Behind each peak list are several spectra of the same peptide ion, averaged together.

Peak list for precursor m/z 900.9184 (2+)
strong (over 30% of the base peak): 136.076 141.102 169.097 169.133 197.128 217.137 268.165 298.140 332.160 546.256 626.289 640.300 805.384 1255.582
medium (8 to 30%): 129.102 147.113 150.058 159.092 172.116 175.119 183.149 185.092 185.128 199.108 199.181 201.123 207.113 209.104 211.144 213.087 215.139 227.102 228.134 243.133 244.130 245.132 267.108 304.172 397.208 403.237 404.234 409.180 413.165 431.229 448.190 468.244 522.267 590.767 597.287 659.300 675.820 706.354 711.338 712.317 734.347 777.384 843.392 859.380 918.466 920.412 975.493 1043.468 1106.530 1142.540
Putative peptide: VPAYDPEAVAEHAIGMM - 0.99
Molecular formula: C79H121N19O25S2; Calculated monoisotopic mass: 1799.8222 Da; Intensity explained: 43%; Backbone bonds with an ion: 10 of 16
Assigned peaks: b2 (197.128), a2 (169.133), imm(Y) (136.076), b5 (546.256), b3 (268.165), internal PAY (332.160), y12 (1255.582), b12^2+ (640.300), internal PEA (298.140), b13^2+ (675.820), a4 (403.237), y6 (659.300), internal AEHA (409.180), b11 (1142.540), b8 (843.392), internal PEAV (397.208), internal PEAVAE (597.287), y1 (150.058), internal DPEA (413.165), b4 (431.229), internal PEAVA (468.244), y8 (859.380)

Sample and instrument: Sampled organism(s): Escherichia coli. The method of fragmentation was HCD.